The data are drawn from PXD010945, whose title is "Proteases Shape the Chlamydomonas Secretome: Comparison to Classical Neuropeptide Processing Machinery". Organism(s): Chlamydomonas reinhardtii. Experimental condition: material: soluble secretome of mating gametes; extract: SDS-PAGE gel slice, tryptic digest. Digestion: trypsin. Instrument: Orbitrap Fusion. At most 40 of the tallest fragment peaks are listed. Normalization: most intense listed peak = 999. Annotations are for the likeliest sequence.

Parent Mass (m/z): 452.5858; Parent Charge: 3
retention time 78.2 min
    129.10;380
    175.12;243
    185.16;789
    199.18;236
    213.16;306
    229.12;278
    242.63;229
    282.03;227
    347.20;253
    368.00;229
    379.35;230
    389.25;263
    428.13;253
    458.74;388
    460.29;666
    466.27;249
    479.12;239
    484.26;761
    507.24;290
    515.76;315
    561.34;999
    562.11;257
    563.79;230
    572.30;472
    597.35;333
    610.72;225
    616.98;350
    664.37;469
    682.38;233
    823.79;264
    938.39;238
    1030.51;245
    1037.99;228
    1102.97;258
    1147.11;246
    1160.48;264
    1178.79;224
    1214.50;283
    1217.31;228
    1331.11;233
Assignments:
185.16,a2
484.26,y4
572.30,y10++
597.35,y5
515.76,y9++
213.16,b2
507.24,y9-NH3++
347.20,y3
1030.51,y9
175.12,y1
242.63,y4++
Sequence: VLLDGNFIHATR
Probability: 0.99
Calculated monoisotopic mass: 1354.7357 Da
Precursor error: -0.1 ppm
Intensity explained: 32%
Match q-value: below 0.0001
Protein: UTP23 sensor motif region domain-containing protein (CHLRE_11g480800v5, A0A2K3D8Q4)
Precursor neutral mass: 1354.736 Da
Stretches of unproven order: V1-L2, D4-F7, A10-T11
Probable co-eluting peptide: EVKPIDITATLR, 3+, precursor 452.60. Ions: b2 229.12, y3 389.25, y4 460.29, y5 561.34, b6 682.38